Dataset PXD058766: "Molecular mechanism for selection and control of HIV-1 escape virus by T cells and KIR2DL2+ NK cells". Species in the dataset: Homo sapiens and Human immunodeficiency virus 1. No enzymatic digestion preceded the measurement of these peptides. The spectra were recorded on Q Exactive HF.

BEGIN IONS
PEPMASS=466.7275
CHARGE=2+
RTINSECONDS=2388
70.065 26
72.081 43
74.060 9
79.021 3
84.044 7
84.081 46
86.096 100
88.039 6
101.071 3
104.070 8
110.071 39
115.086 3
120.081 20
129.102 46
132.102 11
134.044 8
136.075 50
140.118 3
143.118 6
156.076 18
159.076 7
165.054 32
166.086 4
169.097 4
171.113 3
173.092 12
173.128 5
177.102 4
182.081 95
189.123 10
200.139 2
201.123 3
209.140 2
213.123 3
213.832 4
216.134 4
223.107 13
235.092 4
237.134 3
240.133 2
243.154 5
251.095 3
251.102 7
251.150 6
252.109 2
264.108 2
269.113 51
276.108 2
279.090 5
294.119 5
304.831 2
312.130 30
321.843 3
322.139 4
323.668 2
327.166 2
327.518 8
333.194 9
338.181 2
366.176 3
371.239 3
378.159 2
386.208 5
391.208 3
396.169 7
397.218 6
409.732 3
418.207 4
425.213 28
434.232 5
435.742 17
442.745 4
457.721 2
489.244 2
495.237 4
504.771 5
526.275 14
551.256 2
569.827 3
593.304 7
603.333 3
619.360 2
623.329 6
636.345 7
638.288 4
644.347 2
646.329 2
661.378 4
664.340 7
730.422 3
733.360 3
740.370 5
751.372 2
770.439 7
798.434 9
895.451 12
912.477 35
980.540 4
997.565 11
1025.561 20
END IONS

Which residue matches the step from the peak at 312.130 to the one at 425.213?
Gap 113.083: leucine or isoleucine (L/I), residue mass 113.084.

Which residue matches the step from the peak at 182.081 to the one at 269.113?
Measured gap 87.032 versus residue mass 87.032: a match to serine (S).

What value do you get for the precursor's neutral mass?
931.440 Da, where the mass equals 2 times (m/z − 1.00728).

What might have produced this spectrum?
1. SSHLPAASY: 99%

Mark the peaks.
[(70.065, "Imm-P"), (86.096, "Imm-L/I"), (110.071, "Imm-H"), (136.075, "Imm-Y"), (159.076, "internal-AS"), (169.097, "internal-PA"), (182.081, "y(1)"), (240.133, "internal-PAA"), (251.102, "y(2)-H2O"), (251.150, "internal-HL"), (269.113, "y(2)"), (294.119, "b(3)-H2O"), (312.130, "b(3)"), (322.139, "y(3)-H2O"), (323.668, "b(7)-H2O++"), (327.166, "internal-PAAS"), (338.181, "internal-SHL"), (397.218, "a(4)"), (425.213, "b(4)"), (457.721, "p-H2O++"), (593.304, "b(6)"), (636.345, "a(7)"), (646.329, "b(7)-H2O"), (664.340, "b(7)"), (733.360, "b(8)-H2O"), (740.370, "y(7)-H2O"), (751.372, "b(8)")]